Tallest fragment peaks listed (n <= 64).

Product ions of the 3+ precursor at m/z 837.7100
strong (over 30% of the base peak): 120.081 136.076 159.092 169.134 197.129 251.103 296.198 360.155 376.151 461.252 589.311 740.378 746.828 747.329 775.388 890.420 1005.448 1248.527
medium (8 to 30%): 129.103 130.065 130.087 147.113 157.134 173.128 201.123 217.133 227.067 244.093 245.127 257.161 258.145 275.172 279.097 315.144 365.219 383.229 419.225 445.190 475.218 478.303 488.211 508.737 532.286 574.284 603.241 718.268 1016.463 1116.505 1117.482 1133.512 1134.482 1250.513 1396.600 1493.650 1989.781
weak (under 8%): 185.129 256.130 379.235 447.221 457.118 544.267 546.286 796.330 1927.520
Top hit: DYPVVSIEDPFDQDDWGAWQK as its M+1 isotope
Match confidence: 90%
Other possibilities: none
Modified residues: none
Elemental formula: C115H156N26O38
Share of listed intensity explained: 82%
Bond coverage: 15 of 20
Protein's organism: Homo sapiens
Measured neutral mass: 2510.108 Da (M+1 peak)
Order taken from the database: D1-Y2, S6-D9, P10-F11
Peak annotations: imm(F) = 120.081 | y1-H2O+ = 129.103 | y1-NH3+ = 130.087 | imm(Y) = 136.076 | y1+ = 147.113 | imm(W) = 159.092 | internal PV-CO = 169.134 | internal SI-CO = 173.128 | internal PV = 197.129 | internal SI = 201.123 | internal PF-CO = 217.133 | internal DQ = 244.093 | internal PF = 245.127 | a2+ = 251.103 | y2-H2O+ = 257.161 | y2-NH3+ = 258.145 | y2+ = 275.172 | b2+ = 279.097 | internal PVV = 296.198 | internal WQ = 315.144 | internal DPF = 360.155 | b3+ = 376.151 | internal PVVS = 383.229 | internal SIED = 445.190 | a4+ = 447.221 | y3+ = 461.252 | b4+ = 475.218 | internal PFDQ = 488.211 | y4+ = 532.286 | b5+ = 574.284 | y5+ = 589.311 | internal PFDQD = 603.241 | internal PFDQDD = 718.268 | y12++ = 746.828 | y12++ 13C = 747.329 | y6+ = 775.388 | y7+ = 890.420 | y8+ = 1005.448 | y19++ = 1116.505 | y9+ = 1133.512 | y10+ = 1248.527

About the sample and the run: Sample species: Homo sapiens. Proteins were digested with trypsin. For these spectra the fragmentation method was HCD.